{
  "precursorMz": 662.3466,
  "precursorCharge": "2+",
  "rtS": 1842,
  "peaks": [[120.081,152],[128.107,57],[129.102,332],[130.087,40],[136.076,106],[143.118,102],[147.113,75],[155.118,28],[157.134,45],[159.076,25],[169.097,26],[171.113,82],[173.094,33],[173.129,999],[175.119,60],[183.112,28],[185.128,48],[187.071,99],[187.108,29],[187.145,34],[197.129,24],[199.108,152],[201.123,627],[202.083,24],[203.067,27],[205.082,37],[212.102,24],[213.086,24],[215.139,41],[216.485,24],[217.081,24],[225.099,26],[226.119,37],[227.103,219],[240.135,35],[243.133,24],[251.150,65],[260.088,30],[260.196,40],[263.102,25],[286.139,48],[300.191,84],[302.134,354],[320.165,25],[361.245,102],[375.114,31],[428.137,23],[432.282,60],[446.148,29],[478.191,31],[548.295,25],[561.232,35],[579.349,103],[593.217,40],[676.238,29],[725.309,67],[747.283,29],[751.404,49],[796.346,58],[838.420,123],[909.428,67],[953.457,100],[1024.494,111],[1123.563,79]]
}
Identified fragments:
a2: 173.129
b2: 201.123
y1-H2O: 129.102
Imm-F: 120.081
y10: 1024.494
y5: 579.349
internal VA-CO: 143.118
y3: 361.245
y9: 953.457
internal AD: 187.071
b3: 300.191
internal VA: 171.113
y11: 1123.563
y1: 147.113
y4: 432.282
y7: 751.404
internal VAD: 286.139
internal TI: 215.139
y2: 260.196
y1-NH3: 130.087
internal TI-CO: 187.145
internal DSGD: 375.114
internal DSG: 260.088
b2-H2O: 183.112
internal DS: 203.067
internal AD-CO: 159.076
internal DF: 263.102
internal TI-H2O: 197.129
Call: TVVADSGDFATIK
Conf.: fairly confident
Modified residues: none
Elemental formula: C58H94N14O21
Precursor error: +5.2 ppm
Bond coverage: 9 of 12
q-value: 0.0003
From protein: Transaldolase (AA0117_g5183, A0A177DIQ1)
Location: 14-26

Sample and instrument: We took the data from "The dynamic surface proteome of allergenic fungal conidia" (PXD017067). The sample: organism: Alternaria alternata; material: resting conidia. Proteolysis was carried out with trypsin. The instrument used was Q Exactive.